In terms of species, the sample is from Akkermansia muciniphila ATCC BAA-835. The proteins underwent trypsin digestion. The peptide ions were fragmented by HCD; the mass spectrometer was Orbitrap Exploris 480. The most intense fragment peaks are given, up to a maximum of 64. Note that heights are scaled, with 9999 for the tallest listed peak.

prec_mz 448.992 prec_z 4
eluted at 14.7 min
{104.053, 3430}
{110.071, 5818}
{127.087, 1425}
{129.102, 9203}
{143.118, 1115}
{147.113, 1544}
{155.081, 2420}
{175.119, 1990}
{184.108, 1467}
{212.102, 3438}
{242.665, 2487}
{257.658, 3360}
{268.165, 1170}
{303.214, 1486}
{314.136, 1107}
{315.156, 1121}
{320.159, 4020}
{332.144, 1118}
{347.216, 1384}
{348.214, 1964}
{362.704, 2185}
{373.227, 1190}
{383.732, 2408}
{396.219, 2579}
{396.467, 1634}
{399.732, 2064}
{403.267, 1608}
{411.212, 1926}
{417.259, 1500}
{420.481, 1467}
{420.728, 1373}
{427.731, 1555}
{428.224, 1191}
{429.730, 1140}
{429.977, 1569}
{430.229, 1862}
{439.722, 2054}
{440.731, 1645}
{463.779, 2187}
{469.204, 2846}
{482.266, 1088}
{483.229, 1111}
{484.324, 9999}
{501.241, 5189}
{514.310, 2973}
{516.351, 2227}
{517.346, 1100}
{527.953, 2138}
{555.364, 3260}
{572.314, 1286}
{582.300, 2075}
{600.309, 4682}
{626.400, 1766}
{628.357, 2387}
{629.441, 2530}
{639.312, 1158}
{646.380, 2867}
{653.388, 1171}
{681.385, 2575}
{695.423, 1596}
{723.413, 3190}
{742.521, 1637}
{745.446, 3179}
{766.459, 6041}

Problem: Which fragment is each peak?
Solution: y_1 175.119 | y_2 303.214 | y_3 417.259 | y_4 514.310 | y_4++ 257.658 | y_5 628.357 | y_7++ 399.732 | y_8++ 463.779 | y_9+++ 347.216 | y_12+++ 482.266 | y_13+++ 527.953 | y_13++++ 396.219 | y_14++++ 420.481 | b_2 212.102 | a_2 184.108 | imm H 110.071 | y_13++++ iso1 396.467 | y_14++++ iso1 420.728

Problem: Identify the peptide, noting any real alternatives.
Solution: NPHFEELKAVNPNKR
Chance of being right: 0.99